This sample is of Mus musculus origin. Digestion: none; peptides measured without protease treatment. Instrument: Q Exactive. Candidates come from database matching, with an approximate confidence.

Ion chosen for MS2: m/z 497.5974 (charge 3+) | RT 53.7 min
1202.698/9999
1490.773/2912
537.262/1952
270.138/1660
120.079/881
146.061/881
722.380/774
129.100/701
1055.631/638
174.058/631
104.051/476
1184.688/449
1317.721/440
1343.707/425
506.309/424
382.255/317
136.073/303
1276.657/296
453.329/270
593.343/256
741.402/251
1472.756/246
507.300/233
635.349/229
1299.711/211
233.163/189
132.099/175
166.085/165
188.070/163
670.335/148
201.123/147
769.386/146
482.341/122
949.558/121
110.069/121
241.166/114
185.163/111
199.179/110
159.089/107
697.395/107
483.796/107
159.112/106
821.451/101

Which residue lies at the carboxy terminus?
Phenylalanine [F].

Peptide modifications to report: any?
Yes. Reportable: acetylation on the N-terminus.

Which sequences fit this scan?
[Acetyl]-MDPRKVSELRAF
Confidence: confident
Other contenders: none found

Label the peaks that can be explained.
m/z 1202.698: y(10)
m/z 1490.773: parent
m/z 120.079: Imm-F
m/z 146.061: a(1)
m/z 722.380: y(6)
m/z 174.058: b(1)
m/z 104.051: Imm-M
m/z 1184.688: y(10)-H2O
m/z 1317.721: y(11)
m/z 506.309: y(4)
m/z 382.255: int. PRK
m/z 593.343: y(10)-NH3^2
m/z 635.349: y(5)
m/z 1299.711: y(11)-H2O
m/z 166.085: y(1)
m/z 670.335: b(5)
m/z 697.395: int. PRKVSE
m/z 821.451: y(7)

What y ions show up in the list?
y1, y4, y5, y6, y7, y10 and y11.